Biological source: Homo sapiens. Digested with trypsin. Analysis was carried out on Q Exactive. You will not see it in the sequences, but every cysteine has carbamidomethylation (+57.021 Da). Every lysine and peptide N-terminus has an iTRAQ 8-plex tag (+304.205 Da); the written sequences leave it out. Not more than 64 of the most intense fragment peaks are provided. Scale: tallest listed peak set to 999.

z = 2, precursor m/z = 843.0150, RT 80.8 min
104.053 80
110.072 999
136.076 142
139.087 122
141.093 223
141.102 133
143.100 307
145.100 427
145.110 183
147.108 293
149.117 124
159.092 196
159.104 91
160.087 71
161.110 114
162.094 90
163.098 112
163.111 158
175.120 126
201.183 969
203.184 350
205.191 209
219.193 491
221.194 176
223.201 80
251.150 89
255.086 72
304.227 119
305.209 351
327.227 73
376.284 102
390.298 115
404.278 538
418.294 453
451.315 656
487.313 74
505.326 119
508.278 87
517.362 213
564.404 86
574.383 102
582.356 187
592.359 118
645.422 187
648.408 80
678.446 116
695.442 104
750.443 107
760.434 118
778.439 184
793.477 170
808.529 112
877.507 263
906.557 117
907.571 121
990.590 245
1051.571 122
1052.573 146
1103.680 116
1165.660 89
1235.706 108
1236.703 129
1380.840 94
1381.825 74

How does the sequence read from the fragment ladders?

A neutral mass of 1684.015 Da follows from the precursor at m/z 843.0150 with charge 2+.

The y series goes from the C-terminus, and its starting value is water plus a proton (19.018):
y1 451.315: +432.297 = K(+304.21)
y2 582.356: +131.041 = M
y3 695.442: +113.086 = L/I
y4 808.529: +113.087 = L/I
Last y -> MH+ (whole peptide): 876.49 = residues left unassigned

b series, read from the N-terminus, beginning at a proton (1.007):
b1 418.294: +417.287 = L/I with the terminal +304.21
b2 505.326: +87.032 = S
b3 592.359: +87.033 = S
b4 778.439: +186.080 = W
b5 877.507: +99.068 = V
b6 990.590: +113.083 = L/I
b7 1103.680: +113.090 = L/I
Mass difference, last b ion to MH+ minus H2O: 563.33 = possibly K(+304.21) + M

Match = LSSWVLLMK, mass (calc.) = 1684.021 Da. The masses do not tell L from I, so that choice is not read from the ladders.

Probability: 99%
Peaks accounted for: y1 at 451.315, y2 at 582.356, y3 at 695.442, y4 at 808.529, b1 at 418.294, b2 at 505.326, b3 at 592.359, b4 at 778.439, b5 at 877.507, b6 at 990.590, b7 at 1103.680, b2-18 at 487.313, b4-18 at 760.434, a1 at 390.298, a4 at 750.443, M immonium at 104.053, W immonium at 159.092, cleaved tag at 305.209